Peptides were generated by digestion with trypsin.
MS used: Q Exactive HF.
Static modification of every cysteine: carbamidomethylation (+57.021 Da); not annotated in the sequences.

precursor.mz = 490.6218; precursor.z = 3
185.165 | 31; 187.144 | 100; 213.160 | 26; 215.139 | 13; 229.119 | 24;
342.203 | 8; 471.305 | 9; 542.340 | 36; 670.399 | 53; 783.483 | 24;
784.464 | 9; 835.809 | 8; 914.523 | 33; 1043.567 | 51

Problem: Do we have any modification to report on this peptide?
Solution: No, there is none to report.

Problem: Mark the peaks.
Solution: {"a2": 187.144, "y6": 670.399, "y9": 1043.567, "y5": 542.340, "y8": 914.523, "int(IV-28)": 185.165, "int(IV)": 213.160, "y7": 783.483, "int(VE)": 229.119, "b2": 215.139, "y4": 471.305, "int(IVE)": 342.203}

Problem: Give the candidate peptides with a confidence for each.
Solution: {"TLIVEMLQAARPK": 0.99}